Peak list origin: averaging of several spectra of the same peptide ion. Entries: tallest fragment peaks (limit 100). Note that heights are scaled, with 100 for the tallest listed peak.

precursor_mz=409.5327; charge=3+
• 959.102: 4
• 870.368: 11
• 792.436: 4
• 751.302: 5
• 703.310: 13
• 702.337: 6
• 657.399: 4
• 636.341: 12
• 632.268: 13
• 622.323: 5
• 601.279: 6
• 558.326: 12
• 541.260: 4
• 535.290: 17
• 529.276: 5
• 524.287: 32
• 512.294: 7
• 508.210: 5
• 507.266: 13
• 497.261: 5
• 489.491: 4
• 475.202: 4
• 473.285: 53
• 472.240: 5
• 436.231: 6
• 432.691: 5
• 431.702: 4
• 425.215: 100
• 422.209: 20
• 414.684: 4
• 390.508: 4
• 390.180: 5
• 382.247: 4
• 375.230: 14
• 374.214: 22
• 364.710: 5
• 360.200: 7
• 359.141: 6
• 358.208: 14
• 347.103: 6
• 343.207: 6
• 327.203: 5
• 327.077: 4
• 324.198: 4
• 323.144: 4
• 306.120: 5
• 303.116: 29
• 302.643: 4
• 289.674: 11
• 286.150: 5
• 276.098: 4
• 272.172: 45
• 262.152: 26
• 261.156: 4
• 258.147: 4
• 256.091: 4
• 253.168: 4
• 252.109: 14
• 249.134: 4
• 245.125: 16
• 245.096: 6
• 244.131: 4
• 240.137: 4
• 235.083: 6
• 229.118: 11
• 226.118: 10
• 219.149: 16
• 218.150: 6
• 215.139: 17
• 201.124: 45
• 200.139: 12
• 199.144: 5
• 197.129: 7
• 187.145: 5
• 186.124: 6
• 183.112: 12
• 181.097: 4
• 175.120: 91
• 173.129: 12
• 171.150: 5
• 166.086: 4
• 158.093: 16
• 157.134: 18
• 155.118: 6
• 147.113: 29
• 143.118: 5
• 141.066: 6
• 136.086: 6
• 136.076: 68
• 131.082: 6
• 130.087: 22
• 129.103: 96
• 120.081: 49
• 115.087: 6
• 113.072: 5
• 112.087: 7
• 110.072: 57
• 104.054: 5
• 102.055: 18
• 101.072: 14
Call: DLKDC[Carbamidomethyl]AVYSR
Confidence: 99%
PTMs: carbamidomethylation on C5
Calculated monoisotopic mass: 1225.5761 Da
Explained intensity: 34%
Species: Escherichia coli
Residues whose order the peaks leave open: D1-L2
Assigned peaks: 425.215 is y3 | 175.120 is y1 | 136.076 is imm(Y) | 201.124 is a2 | 524.287 is y4 | 262.152 is y2 | 245.125 is y2-17 | 158.093 is y1-17 | 507.266 is y4-17 | 703.310 is b6 | 632.268 is b5 | 229.118 is b2 | 870.368 is y7 | 112.087 is imm(R-17) | 347.103 is int. DC[Carbamidomethyl]A | 472.240 is b4 | 475.202 is int. KDC[Carbamidomethyl]A

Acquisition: The sample was prepared from Escherichia coli. The technique used to fragment the peptides was HCD.